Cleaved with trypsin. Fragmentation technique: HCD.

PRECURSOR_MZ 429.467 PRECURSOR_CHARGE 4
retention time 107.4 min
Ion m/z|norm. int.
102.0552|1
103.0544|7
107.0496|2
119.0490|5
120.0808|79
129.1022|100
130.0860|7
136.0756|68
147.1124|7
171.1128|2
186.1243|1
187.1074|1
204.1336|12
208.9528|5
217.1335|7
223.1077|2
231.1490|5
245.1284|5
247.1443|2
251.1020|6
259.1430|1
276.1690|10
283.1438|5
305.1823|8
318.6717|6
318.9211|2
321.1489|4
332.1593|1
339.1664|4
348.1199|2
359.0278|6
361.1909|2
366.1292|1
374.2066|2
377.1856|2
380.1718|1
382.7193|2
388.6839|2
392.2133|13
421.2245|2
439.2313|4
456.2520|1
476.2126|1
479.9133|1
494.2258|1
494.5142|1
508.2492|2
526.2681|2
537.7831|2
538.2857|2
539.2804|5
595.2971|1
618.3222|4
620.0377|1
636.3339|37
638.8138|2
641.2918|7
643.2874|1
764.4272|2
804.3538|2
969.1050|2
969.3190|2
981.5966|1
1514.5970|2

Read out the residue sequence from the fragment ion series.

Precursor record: m/z 429.467 | charge 4+ | neutral mass 1713.839 Da.

y ladder, read from the C-terminal end, beginning with water plus a proton (19.018):
y1 147.1124: +128.0946 = K
y2 204.1336: +57.0212 = G
y3 305.1823: +101.0487 = T
y4 392.2133: +87.0310 = S
y5 539.2804: +147.0671 = F
y6 636.3339: +97.0535 = P
y7 764.4272: +128.0933 = K
Beyond the last y ion, up to the whole peptide (MH+): 950.42 = unidentified residues

With a proton (1.007) as the starting point, the b ladder from the N-terminus reads:
b2 276.1690: +275.1617 = possibly F + K (order not shown)
b3 439.2313: +163.0623 = Y
b4 526.2681: +87.0368 = S
b5 641.2918: +115.0237 = D
b6 804.3538: +163.0620 = Y

The complement of y 764.4272 lies 147.07 from b 804.3538: F

Putting the steps together: {275.1617}YSDYFKPFSTGK. This is not a full sequence.

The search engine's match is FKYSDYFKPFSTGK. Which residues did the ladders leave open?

FK accounts for the 275.1617 gap (calc. 275.163).
Its calculated mass is 1713.840 Da, and the precursor gives 1713.839.

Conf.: very high, 99%
Annotation: 147.1124 [y1]; 204.1336 [y2]; 305.1823 [y3]; 392.2133 [y4]; 539.2804 [y5]; 636.3339 [y6]; 318.6717 [y6^2]; 764.4272 [y7]; 382.7193 [y7^2]; 456.2520 [y8^2]; 537.7831 [y9^2]; 595.2971 [y10^2]; 638.8138 [y11^2]; 276.1690 [b2]; 439.2313 [b3]; 526.2681 [b4]; 641.2918 [b5]; 321.1489 [b5^2]; 804.3538 [b6]; 476.2126 [b7^2]; 129.1022 [y1-18]; 130.0860 [y1-17]; 186.1243 [y2-18]; 187.1074 [y2-17]; 374.2066 [y4-18]; 618.3222 [y6-18]; 259.1430 [b2-17]; 421.2245 [b3-18]; 508.2492 [b4-18]; 217.1335 [int PF-28]; 223.1077 [int YS-28]; 245.1284 [int PF]; 251.1020 [int YS]; 332.1593 [int PFS]; 348.1199 [int YSD-18]; 366.1292 [int YSD]; 494.2258 [int KYSD]; 120.0808 [Imm-F]; 136.0756 [Imm-Y]; 538.2857 [y9^2 iso1]